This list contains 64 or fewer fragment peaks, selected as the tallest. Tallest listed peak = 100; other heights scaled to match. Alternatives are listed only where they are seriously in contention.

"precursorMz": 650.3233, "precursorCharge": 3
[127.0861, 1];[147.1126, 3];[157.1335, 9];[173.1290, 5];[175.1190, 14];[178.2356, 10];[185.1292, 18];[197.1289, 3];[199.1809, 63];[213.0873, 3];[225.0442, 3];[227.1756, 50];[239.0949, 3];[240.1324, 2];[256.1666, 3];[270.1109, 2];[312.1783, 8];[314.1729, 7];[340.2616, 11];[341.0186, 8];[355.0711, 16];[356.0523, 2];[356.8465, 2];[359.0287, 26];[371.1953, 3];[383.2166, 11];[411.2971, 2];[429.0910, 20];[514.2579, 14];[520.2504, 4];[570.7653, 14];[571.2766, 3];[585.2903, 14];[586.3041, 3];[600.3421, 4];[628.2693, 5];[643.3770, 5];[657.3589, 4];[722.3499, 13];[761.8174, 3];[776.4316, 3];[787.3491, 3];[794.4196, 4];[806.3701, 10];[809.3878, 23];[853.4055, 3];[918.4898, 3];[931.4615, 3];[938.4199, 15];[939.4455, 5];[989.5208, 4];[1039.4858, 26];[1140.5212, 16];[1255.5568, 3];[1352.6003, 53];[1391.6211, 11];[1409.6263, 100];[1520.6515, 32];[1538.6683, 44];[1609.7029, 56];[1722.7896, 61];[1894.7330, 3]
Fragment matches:
mz,ion
175.1190,y1
312.1783,y2
383.2166,y3
514.2579,y4
585.2903,y5
722.3499,y6
809.3878,y7
938.4199,y8
1039.4858,y9
520.2504,y9++
1140.5212,y10
570.7653,y10++
1255.5568,y11
628.2693,y11++
1352.6003,y12
1409.6263,y13
1538.6683,y14
1609.7029,y15
1722.7896,y16
227.1756,b2
340.2616,b3
411.2971,b4
1391.6211,y13-H2O
1520.6515,y14-H2O
199.1809,a2
157.1335,int. LA-CO
185.1292,int. LA
213.0873,int. PD
270.1109,int. GPD
314.1729,int. LAE
371.1953,int. LAEG
Top candidate: LILAEGPDTTESHAMAHR
Match confidence: 99%
Lower-ranked matches: none
Monoisotopic mass: 1947.9473 Da
Precursor error: +0.4 ppm
Bond coverage: 16 of 17
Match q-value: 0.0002
Protein match: Translation initiation factor eIF2B subunit beta (LOC113492244, A0A7E5VAX0)
Organism: Trichoplusia ni

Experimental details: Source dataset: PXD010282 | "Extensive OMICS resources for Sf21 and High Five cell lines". The study's record names Spodoptera frugiperda and Trichoplusia ni. Experimental condition: strain: High Five; material: cells; extract: tryptic peptides, high pH reversed-phase prefractionated; method: MaxQuant Andromeda peak list, HCD FTMS. Protease used: trypsin. Processing: isotope clusters collapsed and converted to charge 1; other peaks left as measured.